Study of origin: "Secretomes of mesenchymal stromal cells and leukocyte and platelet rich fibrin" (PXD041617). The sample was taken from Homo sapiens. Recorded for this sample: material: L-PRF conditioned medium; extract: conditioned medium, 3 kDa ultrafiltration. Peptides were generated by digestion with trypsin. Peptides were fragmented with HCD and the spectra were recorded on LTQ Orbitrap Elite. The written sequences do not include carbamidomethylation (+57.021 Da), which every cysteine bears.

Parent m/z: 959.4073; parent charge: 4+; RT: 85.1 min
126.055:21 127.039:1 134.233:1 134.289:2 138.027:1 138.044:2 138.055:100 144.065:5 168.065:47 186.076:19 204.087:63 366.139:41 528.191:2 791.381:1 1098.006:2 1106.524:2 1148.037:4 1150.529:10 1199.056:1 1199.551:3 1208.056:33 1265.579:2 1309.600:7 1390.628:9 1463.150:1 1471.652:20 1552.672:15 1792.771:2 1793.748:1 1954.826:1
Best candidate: not identified